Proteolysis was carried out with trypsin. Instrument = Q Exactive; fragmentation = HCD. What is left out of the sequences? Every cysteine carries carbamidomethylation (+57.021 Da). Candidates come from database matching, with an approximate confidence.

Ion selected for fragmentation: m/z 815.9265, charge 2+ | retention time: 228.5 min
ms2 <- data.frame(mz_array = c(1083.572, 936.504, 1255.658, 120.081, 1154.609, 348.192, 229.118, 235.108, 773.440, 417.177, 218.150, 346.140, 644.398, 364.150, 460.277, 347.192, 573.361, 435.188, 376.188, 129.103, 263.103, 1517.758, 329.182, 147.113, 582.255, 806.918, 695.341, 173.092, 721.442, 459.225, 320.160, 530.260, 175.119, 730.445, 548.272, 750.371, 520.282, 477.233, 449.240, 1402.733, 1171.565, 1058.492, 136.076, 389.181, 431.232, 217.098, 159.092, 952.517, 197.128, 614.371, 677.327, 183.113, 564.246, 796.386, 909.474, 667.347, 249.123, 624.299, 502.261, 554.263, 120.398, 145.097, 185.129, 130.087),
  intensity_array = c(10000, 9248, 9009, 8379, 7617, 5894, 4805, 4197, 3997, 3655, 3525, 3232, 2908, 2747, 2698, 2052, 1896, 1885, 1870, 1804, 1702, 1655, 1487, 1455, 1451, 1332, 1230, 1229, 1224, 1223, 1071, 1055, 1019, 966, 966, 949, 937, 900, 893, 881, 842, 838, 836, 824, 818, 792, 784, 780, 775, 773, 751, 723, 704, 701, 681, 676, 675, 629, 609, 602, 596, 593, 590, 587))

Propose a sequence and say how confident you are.
LN[+0.9840]FTAFYEALLEAK 99%

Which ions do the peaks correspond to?
F immonium 120.081 | y1-H2O 129.103 | y1-NH3 130.087 | Y immonium 136.076 | int TA-CO 145.097 | y1 147.113 | int TA 173.092 | int AL 185.129 | y2 218.150 | b2 229.118 | int N[+0.9840]F-CO 235.108 | int FT 249.123 | int N[+0.9840]F 263.103 | int FTA 320.160 | y3-H2O 329.182 | int N[+0.9840]FT-H2O 346.140 | y3 347.192 | a3 348.192 | int N[+0.9840]FT 364.150 | b3 376.188 | int N[+0.9840]FTA 435.188 | a4 449.240 | b4-H2O 459.225 | y4 460.277 | b4 477.233 | b5-H2O 530.260 | b5 548.272 | y5 573.361 | y6 644.398 | a6 667.347 | b6-H2O 677.327 | b6 695.341 | y13-H2O 2+ 750.371 | y7 773.440 | prec-H2O 2+ 806.918 | y8 936.504 | b9 1058.492 | y9 1083.572 | y10 1154.609 | b10 1171.565 | y11 1255.658 | y12 1402.733 | y13 1517.758